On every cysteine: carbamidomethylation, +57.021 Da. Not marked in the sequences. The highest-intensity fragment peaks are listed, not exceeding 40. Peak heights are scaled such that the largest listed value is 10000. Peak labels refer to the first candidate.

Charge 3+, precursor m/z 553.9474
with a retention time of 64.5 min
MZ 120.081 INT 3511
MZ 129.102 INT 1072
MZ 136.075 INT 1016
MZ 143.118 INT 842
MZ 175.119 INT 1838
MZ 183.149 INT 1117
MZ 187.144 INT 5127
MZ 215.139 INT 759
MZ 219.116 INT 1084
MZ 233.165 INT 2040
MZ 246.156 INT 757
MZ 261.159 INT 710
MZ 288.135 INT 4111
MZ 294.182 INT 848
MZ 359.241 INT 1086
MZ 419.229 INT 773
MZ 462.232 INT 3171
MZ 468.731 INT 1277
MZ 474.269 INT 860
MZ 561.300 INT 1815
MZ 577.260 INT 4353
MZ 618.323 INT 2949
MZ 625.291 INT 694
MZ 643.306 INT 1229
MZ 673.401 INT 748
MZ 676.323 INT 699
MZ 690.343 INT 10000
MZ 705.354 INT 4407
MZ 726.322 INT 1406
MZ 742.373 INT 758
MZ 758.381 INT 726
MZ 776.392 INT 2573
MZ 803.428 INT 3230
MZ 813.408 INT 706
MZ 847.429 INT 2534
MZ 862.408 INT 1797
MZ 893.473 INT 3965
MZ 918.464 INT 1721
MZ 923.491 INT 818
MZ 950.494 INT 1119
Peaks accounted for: 175.119 (y1); 246.156 (y2); 359.241 (y3); 474.269 (y4); 561.300 (y5); 618.323 (y6); 625.291 (b7-H2O); 643.306 (b7); 705.354 (y7); 742.373 (b8); 758.381 (y8-H2O); 776.392 (y8); 813.408 (b9); 847.429 (y9); 918.464 (y10)
Peptide candidates:
- AGASVEQVAAASGSDIAR | almost certain, 99%
Precursor mass error: -1.2 ppm; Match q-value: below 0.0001; Observed mass: 1658.820 Da

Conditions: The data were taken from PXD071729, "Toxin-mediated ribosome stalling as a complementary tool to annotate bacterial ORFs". This sample is of Mycobacterium tuberculosis H37Rv origin. Cleaved with trypsin. The instrument was Orbitrap Eclipse.